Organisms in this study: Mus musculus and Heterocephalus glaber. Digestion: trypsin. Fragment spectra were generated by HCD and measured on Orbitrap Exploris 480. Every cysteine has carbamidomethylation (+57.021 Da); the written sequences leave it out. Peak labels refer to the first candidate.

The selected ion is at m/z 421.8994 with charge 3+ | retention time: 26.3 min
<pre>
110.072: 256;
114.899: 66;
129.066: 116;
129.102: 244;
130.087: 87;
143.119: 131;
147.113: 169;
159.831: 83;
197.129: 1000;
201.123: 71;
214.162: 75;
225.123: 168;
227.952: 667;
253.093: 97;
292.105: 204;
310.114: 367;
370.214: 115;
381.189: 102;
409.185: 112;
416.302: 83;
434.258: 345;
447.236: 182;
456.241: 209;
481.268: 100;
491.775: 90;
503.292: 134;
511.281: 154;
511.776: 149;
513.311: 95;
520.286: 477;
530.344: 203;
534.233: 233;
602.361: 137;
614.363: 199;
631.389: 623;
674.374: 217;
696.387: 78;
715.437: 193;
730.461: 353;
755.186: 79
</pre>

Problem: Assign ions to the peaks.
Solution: 147.113 -> y1; 416.302 -> y3; 530.344 -> y4; 631.389 -> y5; 730.461 -> y6; 434.258 -> y7++; 491.775 -> y8++; 520.286 -> y9++; 225.123 -> b2; 534.233 -> b5; 129.102 -> y1-H2O; 130.087 -> y1-NH3; 513.311 -> y4-NH3; 614.363 -> y5-NH3; 511.281 -> y9-H2O++; 511.776 -> y9-NH3++; 197.129 -> a2; 201.123 -> VT internal; 253.093 -> DH internal; 310.114 -> GDH internal; 409.185 -> GDHV internal; 110.072 -> imm. H

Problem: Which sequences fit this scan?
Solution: [-17.0265]-QLGDHVTNLRK (99%)